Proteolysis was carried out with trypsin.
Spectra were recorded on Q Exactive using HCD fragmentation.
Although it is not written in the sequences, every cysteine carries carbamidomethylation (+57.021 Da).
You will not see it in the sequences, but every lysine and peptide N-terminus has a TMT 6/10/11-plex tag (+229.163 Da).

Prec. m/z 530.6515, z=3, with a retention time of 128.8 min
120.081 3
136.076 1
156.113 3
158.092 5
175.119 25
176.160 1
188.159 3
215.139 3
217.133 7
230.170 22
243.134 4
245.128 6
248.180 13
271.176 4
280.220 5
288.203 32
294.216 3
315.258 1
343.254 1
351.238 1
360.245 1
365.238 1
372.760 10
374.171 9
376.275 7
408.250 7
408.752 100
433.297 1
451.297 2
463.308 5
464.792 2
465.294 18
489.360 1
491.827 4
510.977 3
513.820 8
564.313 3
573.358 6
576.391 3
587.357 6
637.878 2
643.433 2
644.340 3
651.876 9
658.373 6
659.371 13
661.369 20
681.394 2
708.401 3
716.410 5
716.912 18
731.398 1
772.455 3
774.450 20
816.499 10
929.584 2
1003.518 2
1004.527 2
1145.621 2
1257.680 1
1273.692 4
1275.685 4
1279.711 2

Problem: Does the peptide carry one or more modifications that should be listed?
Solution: The answer is no.

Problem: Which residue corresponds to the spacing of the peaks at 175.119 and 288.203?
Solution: Gap of 113.084 observed, consistent with residue mass 113.084 for leucine or isoleucine (L/I).

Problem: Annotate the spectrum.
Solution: 175.119 [y1 +R]; 288.203 [y2 +L]; 564.313 [y4 +FE]; 661.369 [y5 +P]; 774.450 [y6 +I]; 1003.518 [y8 +ND]; 294.216 [b1 2+ +K]; 351.238 [b2 2+ +N]; 816.499 [b3 +D]; 408.752 [b3 2+]; 929.584 [b4 +I]; 465.294 [b4 2+]; 513.820 [b5 2+ +P]; 587.357 [b6 2+ +F]; 651.876 [b7 2+ +E]; 158.092 [y1-NH3]; 271.176 [y2-NH3]; 644.340 [y5-NH3]; 215.139 [int EL-CO]; 217.133 [int PF-CO]; 243.134 [int EL]; 245.128 [int PF]; 374.171 [int PFE]; 120.081 [F immonium]; 230.170 [intact tag]; 1004.527 [y8 13C]

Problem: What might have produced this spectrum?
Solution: KNDIPFELR, very high

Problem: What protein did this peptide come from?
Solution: Glutathione S-transferase theta-1 (GSTT1, P30711), residues 23 to 31.

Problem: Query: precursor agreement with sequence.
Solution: Using the theoretical m/z of 530.6520, one obtains an error of -1.0 ppm.